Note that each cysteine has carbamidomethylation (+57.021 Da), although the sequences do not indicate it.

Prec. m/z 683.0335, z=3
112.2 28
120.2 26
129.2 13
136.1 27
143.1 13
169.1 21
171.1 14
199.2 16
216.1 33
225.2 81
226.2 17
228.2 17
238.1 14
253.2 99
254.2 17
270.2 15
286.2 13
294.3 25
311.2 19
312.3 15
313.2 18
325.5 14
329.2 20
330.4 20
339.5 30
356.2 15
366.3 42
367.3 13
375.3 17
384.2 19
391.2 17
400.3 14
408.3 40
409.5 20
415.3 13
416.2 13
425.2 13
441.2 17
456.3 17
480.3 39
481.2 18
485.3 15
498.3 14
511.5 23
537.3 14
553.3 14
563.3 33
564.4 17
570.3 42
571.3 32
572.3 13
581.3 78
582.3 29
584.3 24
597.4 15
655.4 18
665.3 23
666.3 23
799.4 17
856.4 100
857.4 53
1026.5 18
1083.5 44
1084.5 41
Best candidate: (+26.02)-ILINTPASQGGIGDLYNFK (prob. 90%)
Monoisotopic mass: 2046.0786 Da | Bond coverage: 12 of 18 | Measured neutral mass: 2046.079 Da | Order not shown by the fragments: I1-L2, P6-Q9, D14-L15, F18-K19
Peaks accounted for: 112.2: a1, 120.2: immonium F, 136.1: immonium Y, 225.2: a2, 253.2: b2, 286.2: y4++, 294.3: y2, 366.3: b3, 367.3: b3 13C, 391.2: y3-NH3, 400.3: y6++, 408.3: y3, 480.3: b4, 485.3: y8++, 511.5: b10++, 553.3: y4-H2O or a5, 571.3: y4, 572.3: y4 13C, 581.3: b5, 582.3: b5 13C, 597.4: y11-H2O++, 799.4: y6, 856.4: y7, 857.4: y7 13C, 1026.5: y9, 1083.5: y10

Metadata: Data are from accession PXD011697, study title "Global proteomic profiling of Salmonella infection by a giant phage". Species of origin: Salmonella phage SPN3US. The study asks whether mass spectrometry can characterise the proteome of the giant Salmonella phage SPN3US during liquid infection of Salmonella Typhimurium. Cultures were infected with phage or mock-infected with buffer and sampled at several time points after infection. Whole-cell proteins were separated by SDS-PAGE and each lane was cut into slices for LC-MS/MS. Conditions of this sample: material: cells; medium: M9CA medium with glucose. The protein sample was treated with trypsin for digestion. Spectrometer: Orbitrap Fusion Lumos. Fragment masses are of low resolution, good to about 0.5 m/z.